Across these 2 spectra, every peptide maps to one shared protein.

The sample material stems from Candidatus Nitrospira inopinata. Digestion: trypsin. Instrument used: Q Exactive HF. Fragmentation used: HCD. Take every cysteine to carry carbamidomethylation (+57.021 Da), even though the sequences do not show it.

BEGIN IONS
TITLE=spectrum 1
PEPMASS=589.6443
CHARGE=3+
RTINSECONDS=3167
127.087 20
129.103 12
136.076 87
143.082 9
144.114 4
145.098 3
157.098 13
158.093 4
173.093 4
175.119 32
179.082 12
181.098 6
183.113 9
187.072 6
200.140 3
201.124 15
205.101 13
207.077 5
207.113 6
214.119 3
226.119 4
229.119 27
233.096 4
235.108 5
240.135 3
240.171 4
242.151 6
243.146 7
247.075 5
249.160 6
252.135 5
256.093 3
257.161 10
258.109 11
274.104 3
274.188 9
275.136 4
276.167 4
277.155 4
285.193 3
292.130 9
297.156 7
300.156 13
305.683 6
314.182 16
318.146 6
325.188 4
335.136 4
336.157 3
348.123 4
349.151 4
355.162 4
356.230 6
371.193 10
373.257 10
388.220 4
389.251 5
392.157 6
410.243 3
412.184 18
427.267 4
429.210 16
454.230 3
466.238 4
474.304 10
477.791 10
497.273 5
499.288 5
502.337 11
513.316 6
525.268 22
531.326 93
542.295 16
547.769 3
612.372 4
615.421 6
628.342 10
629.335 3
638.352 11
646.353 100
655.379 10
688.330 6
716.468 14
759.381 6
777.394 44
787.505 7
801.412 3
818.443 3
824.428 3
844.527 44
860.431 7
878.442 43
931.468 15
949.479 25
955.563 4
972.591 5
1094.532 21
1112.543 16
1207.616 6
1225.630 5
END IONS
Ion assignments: y(1)+ 175.119; y(2)+ 274.188; y(3)+ 373.257; y(4)+ 474.304; y(5)+ 531.326; y(6)+ 646.353; y(7)+ 777.394; y(8)+ 878.442; y(9)+ 949.479; y(10)+ 1112.543; y(11)+ 1225.630; b(2)+ 229.119; b(3)+ 300.156; b(4)+ 371.193; b(5)+ 542.295; b(6)+ 655.379; b(7)+ 818.443; y(1)-NH3+ 158.093; y(2)-NH3+ 257.161; y(3)-NH3+ 356.230; y(5)-H2O+ 513.316; y(6)-H2O+ 628.342; y(7)-H2O+ 759.381; y(8)-H2O+ 860.431; y(9)-H2O+ 931.468; y(9)-H2O++ 466.238; y(10)-H2O+ 1094.532; y(10)-H2O++ 547.769; y(11)-H2O+ 1207.616; b(5)-NH3+ 525.268; b(6)-NH3+ 638.352; b(7)-NH3+ 801.412; a(2)+ 201.124; AA internal 143.082; AT-CO internal 145.098; AT internal 173.093; DA internal 187.072; TM-CO internal 205.101; YA-CO internal 207.113; TM internal 233.096; YA internal 235.108; AK[Carbamyl] internal 243.146; MD internal 247.075; IY-CO internal 249.160; DGT-H2O internal 256.093; DAA internal 258.109; DGT internal 274.104; IY internal 277.155; K[Carbamyl]I internal 285.193; AAK[Carbamyl] internal 314.182; YAT-H2O internal 318.146; YAT internal 336.157; TMD internal 348.123; AAK[Carbamyl]I internal 427.267; DAAK[Carbamyl] internal 429.210; immonium Y 136.076
Leading candidate: IDAAK[Carbamyl]IYATMDGTVVR (confidence 90%)

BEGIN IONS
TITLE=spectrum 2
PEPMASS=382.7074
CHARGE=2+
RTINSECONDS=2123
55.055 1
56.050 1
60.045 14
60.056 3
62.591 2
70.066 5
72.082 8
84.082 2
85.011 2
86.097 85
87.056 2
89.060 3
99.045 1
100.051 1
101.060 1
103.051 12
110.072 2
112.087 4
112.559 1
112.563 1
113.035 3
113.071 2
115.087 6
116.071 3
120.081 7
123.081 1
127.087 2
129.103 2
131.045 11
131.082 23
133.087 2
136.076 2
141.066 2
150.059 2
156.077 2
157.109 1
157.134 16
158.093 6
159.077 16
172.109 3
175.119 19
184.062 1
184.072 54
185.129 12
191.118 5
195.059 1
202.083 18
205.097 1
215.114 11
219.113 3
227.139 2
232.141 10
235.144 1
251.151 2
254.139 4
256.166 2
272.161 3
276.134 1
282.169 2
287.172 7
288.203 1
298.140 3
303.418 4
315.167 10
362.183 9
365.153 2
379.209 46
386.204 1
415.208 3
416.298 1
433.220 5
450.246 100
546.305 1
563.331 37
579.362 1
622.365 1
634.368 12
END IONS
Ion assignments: y(1)+ 175.119; y(2)+ 232.141; y(3)+ 379.209; y(4)+ 450.246; y(5)+ 563.331; y(5)++ 282.169; y(6)+ 634.368; b(1)+ 131.045; b(2)+ 202.083; b(3)+ 315.167; b(4)+ 386.204; y(1)-H2O+ 157.109; y(1)-NH3+ 158.093; y(2)-NH3+ 215.114; y(3)-NH3+ 362.183; y(4)-NH3+ 433.220; y(5)-NH3+ 546.305; b(2)-H2O+ 184.072; a(1)+ 103.051; a(3)+ 287.172; AL-CO internal 157.134; AL internal 185.129; AF-CO internal 191.118; FG internal 205.097; AF internal 219.113; ALA internal 256.166; AFG internal 276.134; immonium S 60.045; immonium L/I 86.097; immonium R-NH3 112.087; immonium F 120.081
Leading candidate: [Carbamyl]-SALAFGR (confidence 90%)

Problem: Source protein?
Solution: Putative Efflux transporter, membrane fusion protein (NITINOP_0488, A0A0S4KQK5).

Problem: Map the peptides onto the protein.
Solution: SALAFGR (254-260), IDAAKIYATMDGTVVR (306-321).

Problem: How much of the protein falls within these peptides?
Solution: covered=23; length=480 residues; coverage=5%